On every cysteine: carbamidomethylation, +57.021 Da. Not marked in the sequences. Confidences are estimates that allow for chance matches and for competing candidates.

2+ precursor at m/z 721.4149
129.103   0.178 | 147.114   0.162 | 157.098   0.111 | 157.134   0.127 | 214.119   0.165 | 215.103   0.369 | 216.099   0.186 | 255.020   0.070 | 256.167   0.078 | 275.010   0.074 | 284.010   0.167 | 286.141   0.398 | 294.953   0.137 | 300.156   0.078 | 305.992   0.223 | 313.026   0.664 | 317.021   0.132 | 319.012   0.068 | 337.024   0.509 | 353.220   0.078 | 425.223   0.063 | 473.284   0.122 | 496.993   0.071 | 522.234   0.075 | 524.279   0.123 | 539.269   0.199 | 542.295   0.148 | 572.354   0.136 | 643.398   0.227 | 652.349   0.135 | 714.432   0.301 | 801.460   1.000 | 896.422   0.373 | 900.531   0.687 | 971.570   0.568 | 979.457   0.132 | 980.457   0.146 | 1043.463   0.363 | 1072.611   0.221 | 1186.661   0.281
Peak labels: y4 (473.284), y5 (572.354), y6 (643.398), y7 (714.432), y8 (801.460), y9 (900.531), y10 (971.570), y11 (1072.611), y12 (1186.661), b2 (157.098), b3 (256.167), b6 (542.295), b6-H2O (524.279), a2 (129.103), int. VN (214.119), int. NT (216.099)
Leading candidate: GVVNTAVSAAVQAVR [very strong]
Modified residues: none; Elemental formula: C61H108N20O20; Cleavages seen: 10 of 14; Source protein: Spermatid perinuclear RNA-binding protein (STRBP, Q96SI9); Residues: 594-608; Neutral mass: 1440.815 Da

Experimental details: The sample was taken from Homo sapiens. Digestion protease: trypsin. Peptide fragmentation: HCD.